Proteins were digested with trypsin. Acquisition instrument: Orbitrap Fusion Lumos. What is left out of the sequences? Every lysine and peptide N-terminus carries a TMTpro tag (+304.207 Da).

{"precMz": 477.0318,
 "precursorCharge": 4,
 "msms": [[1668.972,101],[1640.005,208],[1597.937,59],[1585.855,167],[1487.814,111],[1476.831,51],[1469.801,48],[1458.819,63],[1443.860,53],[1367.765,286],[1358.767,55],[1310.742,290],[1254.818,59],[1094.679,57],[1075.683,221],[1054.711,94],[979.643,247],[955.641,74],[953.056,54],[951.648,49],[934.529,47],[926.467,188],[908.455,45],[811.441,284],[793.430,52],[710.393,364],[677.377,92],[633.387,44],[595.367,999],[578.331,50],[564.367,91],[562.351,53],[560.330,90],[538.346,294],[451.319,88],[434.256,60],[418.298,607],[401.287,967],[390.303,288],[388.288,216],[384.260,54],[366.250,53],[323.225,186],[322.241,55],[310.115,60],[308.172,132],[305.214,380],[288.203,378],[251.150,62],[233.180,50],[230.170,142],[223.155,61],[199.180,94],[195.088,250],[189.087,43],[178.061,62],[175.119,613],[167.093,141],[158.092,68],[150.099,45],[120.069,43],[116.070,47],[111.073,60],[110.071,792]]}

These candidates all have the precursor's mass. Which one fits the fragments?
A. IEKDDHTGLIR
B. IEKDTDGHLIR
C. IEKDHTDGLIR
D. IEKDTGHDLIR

Answer: B
b and y ions matched: 10 for A, 15 for B, 10 for C and 11 for D.

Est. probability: 99%
Matched peaks:
| m/z | ion |
|---|---|
| 110.071 | imm(H) |
| 111.073 | imm(H) iso1 |
| 158.092 | y1-NH3 |
| 167.093 | internal GH-CO |
| 175.119 | y1 |
| 195.088 | internal GH |
| 223.155 | internal HL-CO |
| 251.150 | internal HL |
| 288.203 | y2 |
| 305.214 | cleaved tag |
| 308.172 | internal GHL |
| 310.115 | internal DGH |
| 384.260 | y3-NH3 |
| 390.303 | a1 |
| 401.287 | y3 |
| 418.298 | b1 |
| 538.346 | y4 |
| 562.351 | internal EK |
| 595.367 | y5 |
| 677.377 | internal EKD |
| 710.393 | y6 |
| 793.430 | y7-H2O |
| 811.441 | y7 |
| 908.455 | y8-H2O |
| 926.467 | y8 |
| 951.648 | a3 |
| 953.056 | precursor(2+) |
| 979.643 | b3 |
| 1094.679 | b4 |
| 1310.742 | b6 |
| 1358.767 | y9 |
| 1367.765 | b7 |
| 1469.801 | y10-H2O |
| 1487.814 | y10 |